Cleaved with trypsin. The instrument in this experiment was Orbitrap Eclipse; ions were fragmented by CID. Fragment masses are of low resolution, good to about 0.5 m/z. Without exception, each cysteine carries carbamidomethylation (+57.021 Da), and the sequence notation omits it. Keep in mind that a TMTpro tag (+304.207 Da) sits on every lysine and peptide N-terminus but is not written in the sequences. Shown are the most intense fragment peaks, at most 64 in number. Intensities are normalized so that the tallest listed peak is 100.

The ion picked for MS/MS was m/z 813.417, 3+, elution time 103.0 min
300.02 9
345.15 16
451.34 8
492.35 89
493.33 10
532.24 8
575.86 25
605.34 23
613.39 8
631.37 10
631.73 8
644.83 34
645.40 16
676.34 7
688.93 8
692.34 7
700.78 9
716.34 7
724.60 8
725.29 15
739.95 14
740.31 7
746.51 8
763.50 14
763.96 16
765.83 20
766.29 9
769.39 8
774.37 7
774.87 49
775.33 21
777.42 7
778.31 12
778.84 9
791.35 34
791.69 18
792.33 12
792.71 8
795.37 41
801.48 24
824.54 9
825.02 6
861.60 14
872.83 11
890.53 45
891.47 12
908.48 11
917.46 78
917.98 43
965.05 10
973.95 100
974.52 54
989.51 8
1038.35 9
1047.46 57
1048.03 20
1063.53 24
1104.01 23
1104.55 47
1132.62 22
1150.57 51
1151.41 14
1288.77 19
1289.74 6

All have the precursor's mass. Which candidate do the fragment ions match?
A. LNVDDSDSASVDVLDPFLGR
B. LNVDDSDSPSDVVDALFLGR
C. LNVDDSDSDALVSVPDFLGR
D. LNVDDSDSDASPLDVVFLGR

LNVDDSDSPSDVVDALFLGR, labeled B.

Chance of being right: 99%
Peak identities: {"345.15": "y3+", "492.35": "y4+", "605.34": "y5+", "676.34": "y6+", "791.35": "y7+", "890.53": "y8+", "989.51": "y9+", "1288.77": "y12+", "644.83": "y12++", "631.37": "b3+", "746.51": "b4+", "861.60": "b5+", "1063.53": "b7+", "1150.57": "b8+", "725.29": "b11++", "774.87": "b12++", "824.54": "b13++", "917.46": "b15++", "973.95": "b16++", "1047.46": "b17++", "1104.01": "b18++", "774.37": "y7-NH3+", "613.39": "b3-H2O+", "716.34": "b11-H2O++", "765.83": "b12-H2O++", "908.48": "b15-H2O++", "965.05": "b16-H2O++", "1132.62": "b19++ or b8-H2O+", "493.33": "y4+ 13C", "891.47": "y8+ 13C", "1151.41": "b8+ 13C", "1289.74": "y12+ 13C"}